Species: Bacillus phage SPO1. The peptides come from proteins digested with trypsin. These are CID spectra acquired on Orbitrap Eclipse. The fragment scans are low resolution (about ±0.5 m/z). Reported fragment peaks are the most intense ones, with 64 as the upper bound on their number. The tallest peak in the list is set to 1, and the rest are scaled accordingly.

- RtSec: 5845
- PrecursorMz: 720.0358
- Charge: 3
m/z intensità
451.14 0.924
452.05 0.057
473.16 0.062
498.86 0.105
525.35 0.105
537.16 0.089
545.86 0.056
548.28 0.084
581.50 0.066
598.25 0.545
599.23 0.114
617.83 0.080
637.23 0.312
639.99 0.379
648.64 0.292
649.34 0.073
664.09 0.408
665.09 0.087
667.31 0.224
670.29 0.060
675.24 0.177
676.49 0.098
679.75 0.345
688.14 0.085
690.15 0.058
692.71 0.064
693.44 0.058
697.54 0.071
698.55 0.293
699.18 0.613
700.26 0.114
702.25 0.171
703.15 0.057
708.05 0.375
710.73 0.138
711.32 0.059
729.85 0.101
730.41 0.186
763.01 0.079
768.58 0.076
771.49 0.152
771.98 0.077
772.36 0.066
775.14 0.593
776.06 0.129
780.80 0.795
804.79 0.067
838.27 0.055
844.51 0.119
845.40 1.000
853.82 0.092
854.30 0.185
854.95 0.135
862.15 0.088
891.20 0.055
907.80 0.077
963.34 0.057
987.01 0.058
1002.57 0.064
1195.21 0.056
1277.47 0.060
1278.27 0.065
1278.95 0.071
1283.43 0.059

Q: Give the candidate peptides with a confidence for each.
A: [+304.2071]-VM[+15.9949]DENSAQTYTFK[+304.2071]
How sure: near certain, 99%

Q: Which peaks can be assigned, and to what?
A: 451.14 is y1, 598.25 is y2, 699.18 is y3, 862.15 is y4, 963.34 is y5, 498.86 is b6^2+, 648.64 is b9^2+, 730.41 is b10^2+, 780.80 is b11^2+, 854.30 is b12^2+, 537.16 is y6-H2O^2+, 891.20 is b5-H2O, 525.35 is b7-H2O^2+, 639.99 is b9-H2O^2+, 845.40 is b12-H2O^2+ or y4-NH3, 452.05 is y1 isotope, 599.23 is y2 isotope, 700.26 is y3 isotope